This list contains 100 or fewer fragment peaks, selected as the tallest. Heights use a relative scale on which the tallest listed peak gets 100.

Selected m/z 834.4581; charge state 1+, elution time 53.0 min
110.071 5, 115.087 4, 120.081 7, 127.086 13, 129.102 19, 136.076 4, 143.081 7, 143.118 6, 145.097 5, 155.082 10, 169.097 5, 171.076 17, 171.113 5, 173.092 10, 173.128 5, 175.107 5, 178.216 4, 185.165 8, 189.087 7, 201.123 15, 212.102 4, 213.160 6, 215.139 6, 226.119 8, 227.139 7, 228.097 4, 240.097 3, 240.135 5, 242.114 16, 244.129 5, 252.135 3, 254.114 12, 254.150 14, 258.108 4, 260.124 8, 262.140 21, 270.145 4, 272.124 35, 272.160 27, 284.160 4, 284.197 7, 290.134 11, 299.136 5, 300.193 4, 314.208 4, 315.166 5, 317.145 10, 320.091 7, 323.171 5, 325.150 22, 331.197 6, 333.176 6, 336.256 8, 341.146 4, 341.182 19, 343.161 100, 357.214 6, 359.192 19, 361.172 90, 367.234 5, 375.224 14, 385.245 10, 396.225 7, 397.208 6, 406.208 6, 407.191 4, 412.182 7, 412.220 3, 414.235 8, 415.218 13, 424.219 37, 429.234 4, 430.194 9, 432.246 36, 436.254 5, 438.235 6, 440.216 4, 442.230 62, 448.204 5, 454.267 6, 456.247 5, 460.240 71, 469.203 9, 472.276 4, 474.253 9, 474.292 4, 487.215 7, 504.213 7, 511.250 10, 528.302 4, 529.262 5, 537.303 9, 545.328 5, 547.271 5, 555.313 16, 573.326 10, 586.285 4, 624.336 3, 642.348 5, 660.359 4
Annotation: {"175.107": "y2 +GV", "262.140": "y3 +S", "375.224": "y4 +I", "474.292": "y5 +V", "545.328": "y6 +A", "189.087": "b2 +TS", "290.134": "b3 +T", "361.172": "b4 +A", "460.240": "b5 +V", "573.326": "b6 +I", "660.359": "b7 +S", "244.129": "y3-H2O", "357.214": "y4-H2O", "343.161": "b4-H2O", "442.230": "b5-H2O", "555.313": "b6-H2O", "642.348": "b7-H2O", "333.176": "a4", "432.246": "a5", "242.114": "int(STA-H2O)", "254.150": "int(TAV-H2O)", "260.124": "int(STA)", "272.160": "int(TAV)", "284.197": "int(AVI)", "300.193": "int(VIS)", "359.192": "int(STAV)", "385.245": "int(TAVI)"}
Interpretation: TSTAVISGV [secure, 99%]
Mods: none
Chemical formula: C35H63N9O14
Explained intensity: 51%
Protein's organism: Homo sapiens
Measured neutral mass: 833.451 Da

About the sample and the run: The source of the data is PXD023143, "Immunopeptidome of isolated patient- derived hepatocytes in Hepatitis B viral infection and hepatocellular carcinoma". The sample was sourced from Homo sapiens. The sample: extract: HLA-I bound peptides (immunoprecipitation). Peptides analyzed as is, no protease digest. Instrument used: Orbitrap Fusion Lumos. Fragmentation used: HCD.